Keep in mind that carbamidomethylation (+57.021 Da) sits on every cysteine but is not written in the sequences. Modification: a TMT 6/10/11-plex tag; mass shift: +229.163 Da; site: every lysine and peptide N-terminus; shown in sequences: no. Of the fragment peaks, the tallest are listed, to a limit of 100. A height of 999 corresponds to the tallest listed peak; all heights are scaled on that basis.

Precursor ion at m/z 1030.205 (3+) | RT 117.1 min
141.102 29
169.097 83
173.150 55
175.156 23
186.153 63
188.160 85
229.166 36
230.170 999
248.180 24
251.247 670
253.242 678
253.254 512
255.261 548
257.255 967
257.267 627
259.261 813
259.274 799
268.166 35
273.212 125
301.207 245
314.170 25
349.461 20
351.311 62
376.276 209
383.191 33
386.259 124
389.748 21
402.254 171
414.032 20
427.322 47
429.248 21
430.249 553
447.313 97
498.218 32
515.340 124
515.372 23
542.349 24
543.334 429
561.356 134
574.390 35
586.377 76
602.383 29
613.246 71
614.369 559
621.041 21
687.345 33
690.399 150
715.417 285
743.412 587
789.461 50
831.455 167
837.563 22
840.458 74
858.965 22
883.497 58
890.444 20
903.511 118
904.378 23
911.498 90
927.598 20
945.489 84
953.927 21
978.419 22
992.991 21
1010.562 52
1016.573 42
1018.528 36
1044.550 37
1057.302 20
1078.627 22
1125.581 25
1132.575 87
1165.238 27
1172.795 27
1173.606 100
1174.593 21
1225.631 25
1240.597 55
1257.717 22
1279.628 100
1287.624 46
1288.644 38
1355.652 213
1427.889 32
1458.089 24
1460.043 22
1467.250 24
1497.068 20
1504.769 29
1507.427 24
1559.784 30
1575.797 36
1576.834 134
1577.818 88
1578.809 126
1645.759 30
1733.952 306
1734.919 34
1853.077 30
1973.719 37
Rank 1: AELAEPAVDDDPKFNDNVENAK
Certainty: near certain, 99%
Molecular formula: C126[13C]12H217N30[15N]3O46
Intensity explained: 45%
Backbone bonds with an ion: 19 of 21
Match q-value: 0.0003
Species: Mytilus galloprovincialis
Neutral mass: 3087.593 Da
Fragment annotation: 230.170 (tag ion), 268.166 (int. PAV), 273.212 (a1+), 301.207 (b1+), 314.170 (int. ELA), 376.276 (y1+), 383.191 (int. PAVD), 402.254 (a2+), 430.249 (b2+), 447.313 (y2+), 498.218 (int. PAVDD), 515.340 (a3+), 543.334 (b3+), 561.356 (y3+), 586.377 (a4+), 602.383 (int. PKF), 613.246 (int. PAVDDD), 614.369 (b4+), 690.399 (y4+), 715.417 (a5+), 743.412 (b5+), 789.461 (y5+), 831.455 (int. PKFND), 840.458 (b6+), 858.965 (y11-NH3++), 903.511 (y6+), 911.498 (b7+), 1010.562 (b8+), 1018.528 (y7+), 1125.581 (b9+), 1132.575 (y8+), 1173.606 (y17++), 1279.628 (y9+), 1355.652 (b11+), 1733.952 (y11+)

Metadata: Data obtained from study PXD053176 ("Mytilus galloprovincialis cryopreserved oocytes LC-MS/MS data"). The analysed material came from Mytilus galloprovincialis. The sample: material: oocytes; multiplexed conditions: seawater control, DMSO 1.5 M, ethylene glycol 1.5 M, each cryoprotectant with flash freezing or monitored slow freezing; fraction: 3. Enzyme used for proteolysis: trypsin. These spectra were measured on LTQ Orbitrap Elite.